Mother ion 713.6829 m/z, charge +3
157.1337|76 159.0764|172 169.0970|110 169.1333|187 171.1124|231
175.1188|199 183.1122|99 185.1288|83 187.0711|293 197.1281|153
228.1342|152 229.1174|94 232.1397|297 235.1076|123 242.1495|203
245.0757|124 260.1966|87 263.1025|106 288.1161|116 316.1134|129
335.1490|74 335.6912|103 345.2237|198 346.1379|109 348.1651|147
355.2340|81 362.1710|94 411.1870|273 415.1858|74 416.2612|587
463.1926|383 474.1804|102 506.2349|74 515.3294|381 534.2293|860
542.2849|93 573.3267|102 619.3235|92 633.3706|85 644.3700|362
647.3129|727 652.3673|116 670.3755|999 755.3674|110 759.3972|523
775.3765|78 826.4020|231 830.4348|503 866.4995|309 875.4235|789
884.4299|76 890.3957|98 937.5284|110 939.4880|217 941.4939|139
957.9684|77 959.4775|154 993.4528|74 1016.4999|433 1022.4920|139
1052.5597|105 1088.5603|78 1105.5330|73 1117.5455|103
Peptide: [Gln->pyro-Glu]-QVHDALLDFTGEADEVALGR
Match confidence: 0.99
Formula: C93H143N25O33 | Theoretical neutral mass: 2138.0280 Da | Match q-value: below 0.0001 | Protein: 27 kDa outer membrane protein, putative (SPO2591, Q5LQA2) | Residues: 162-181 | Organism: Ruegeria pomeroyi | Residues the ladder does not order: Q1-H3, L7-D8
Peak labels: b5 (534.23); b8 (875.42); b6 (647.31); y4 (416.26); y7 (759.40); y8 (830.43); y10 (1016.50); b4 (463.19); y5 (515.33); y6 (644.37); y2 (232.14); int(DA) (187.07); int(VA) (171.11); int(ALG) (242.15); y1 (175.12); y3 (345.22); int(TG) (159.08); y9 (959.48); b3 (348.17); b9 (1022.49); int(EAD) (316.11); int(DE) (245.08); int(DF-CO) (235.11); int(TGE) (288.12); int(DF) (263.10); y11 (1117.55); a2 (183.11); int(LD) (229.12); int(AL) (185.13); int(AL-CO) (157.13); a5 (506.23); b10-H2O (1105.53)

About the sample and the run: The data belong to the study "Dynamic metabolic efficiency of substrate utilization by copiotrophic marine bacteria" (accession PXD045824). Species listed for the study: Alteromonas macleodii and Ruegeria pomeroyi DSS-3. Experimental condition: strain: DSS-3; material: cells; medium: acetate. Proteins were subjected to digestion with trypsin. For these measurements the instrument was Orbitrap Fusion.